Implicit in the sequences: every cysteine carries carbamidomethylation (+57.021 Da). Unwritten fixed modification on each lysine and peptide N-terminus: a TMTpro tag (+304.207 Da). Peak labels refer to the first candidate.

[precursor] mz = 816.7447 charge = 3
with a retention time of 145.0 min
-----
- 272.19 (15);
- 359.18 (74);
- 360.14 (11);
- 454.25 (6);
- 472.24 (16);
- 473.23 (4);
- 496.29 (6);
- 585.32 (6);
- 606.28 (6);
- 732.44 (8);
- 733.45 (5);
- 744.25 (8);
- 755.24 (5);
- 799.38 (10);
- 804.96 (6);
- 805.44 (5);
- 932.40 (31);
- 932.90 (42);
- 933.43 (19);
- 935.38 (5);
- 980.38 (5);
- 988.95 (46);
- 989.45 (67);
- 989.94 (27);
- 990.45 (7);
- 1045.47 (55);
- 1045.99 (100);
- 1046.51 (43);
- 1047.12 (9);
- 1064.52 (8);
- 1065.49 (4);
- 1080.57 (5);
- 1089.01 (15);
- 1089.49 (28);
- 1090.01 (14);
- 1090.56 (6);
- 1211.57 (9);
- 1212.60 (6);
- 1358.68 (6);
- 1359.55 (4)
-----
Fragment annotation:
y2 272.19
y3 359.18
y3 13C 360.14
y4-H2O 454.25
y4 472.24
y4 13C 473.23
y5 585.32
b3 606.28
y6 732.44
b10++ 744.25
y13-H2O++ 804.96
b13++ 932.90
b6 935.38
b14++ 989.45
b15++ 1045.99
b7 1064.52
b7 13C 1065.49
b16++ 1089.49
b8 1211.57
b8 13C 1212.60
b9 1358.68
b9 13C 1359.55
Peptide call: EDGESLEFFETQFILSPR (prob. 99%)
PTMs: only the fixed ones
Elemental formula: C105[13C]7H167N23[15N]2O36
Matched intensity: 58%
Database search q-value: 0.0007
Source protein: TRAF-interacting protein with FHA domain-containing protein A (TIFA, Q96CG3)
Protein positions: 129-146
Organism: Homo sapiens
Observed mass: 2447.212 Da
Order not fixed by the main ion series: E1-G3, E4-L6, T11-Q12, P17-R18

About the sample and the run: The sample derives from Homo sapiens. Recorded for this sample: strain: Ramos; material: cells; extract: streptavidin enrichment of probe-labelled proteins (protein-directed ABPP); method: TMT multiplex, MS3, Orbitrap; multiplexed conditions: DMSO or competitors FWG-1A, FWG-1B, FWG-2A, FWG-2B (50 µM, 3 h) followed by alkyne probes FWG-3A, FWG-3B, FWG-4A, FWG-4B (10 µM, 1 h); fraction: 06. The peptides come from proteins digested with trypsin. These are CID spectra. Low-resolution MS/MS; allow 0.5 m/z on fragment masses.